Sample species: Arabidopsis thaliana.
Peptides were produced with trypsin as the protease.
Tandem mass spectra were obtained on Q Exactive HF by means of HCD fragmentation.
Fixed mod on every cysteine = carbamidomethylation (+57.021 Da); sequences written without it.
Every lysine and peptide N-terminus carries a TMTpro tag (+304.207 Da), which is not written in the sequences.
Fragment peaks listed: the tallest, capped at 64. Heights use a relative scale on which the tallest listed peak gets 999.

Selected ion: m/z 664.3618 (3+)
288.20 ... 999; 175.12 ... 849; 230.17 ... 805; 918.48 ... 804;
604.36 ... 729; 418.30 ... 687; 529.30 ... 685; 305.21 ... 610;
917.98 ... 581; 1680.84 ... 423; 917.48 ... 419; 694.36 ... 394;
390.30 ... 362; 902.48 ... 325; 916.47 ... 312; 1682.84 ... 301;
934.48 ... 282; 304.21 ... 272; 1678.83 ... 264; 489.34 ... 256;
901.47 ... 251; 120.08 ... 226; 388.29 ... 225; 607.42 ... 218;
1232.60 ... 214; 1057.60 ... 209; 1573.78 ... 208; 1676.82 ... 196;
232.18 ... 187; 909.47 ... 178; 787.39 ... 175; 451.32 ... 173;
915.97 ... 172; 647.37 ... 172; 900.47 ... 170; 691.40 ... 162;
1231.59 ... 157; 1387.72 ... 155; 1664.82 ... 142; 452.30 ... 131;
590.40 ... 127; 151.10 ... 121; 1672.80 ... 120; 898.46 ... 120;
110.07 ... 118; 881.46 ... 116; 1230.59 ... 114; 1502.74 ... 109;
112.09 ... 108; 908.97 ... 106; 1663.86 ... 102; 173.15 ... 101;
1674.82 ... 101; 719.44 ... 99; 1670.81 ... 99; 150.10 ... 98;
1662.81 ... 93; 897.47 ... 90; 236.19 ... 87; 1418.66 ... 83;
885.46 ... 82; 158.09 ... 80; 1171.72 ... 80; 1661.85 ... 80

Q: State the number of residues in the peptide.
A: A total of 12 residues.

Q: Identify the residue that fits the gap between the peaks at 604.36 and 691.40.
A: gap=87.04; residue=serine (S); residue mass=87.03

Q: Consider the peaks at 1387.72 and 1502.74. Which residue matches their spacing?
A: The residue matching the gap of 115.02 is aspartate (D), residue mass 115.03.

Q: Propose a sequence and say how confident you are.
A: IADSQDSSFEKR
Confidence: near certain, 99%

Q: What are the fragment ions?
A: 175.12 y1, 607.42 y2, 304.21 y2^2, 1057.60 y6, 529.30 y6^2, 1387.72 y9, 694.36 y9^2, 1502.74 y10, 1573.78 y11, 787.39 y11^2, 418.30 b1, 489.34 b2, 604.36 b3, 691.40 b4, 934.48 b6, 158.09 y1-17, 590.40 y2-17, 719.44 y3-17, 916.47 b6-18, 900.47 b11-17^2, 390.30 a1, 112.09 imm. R-17, 120.08 imm. F, 305.21 tag ion

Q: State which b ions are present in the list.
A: b1, b2, b3, b4 and b6.

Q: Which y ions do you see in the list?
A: y1, y2, y6, y9, y10 and y11.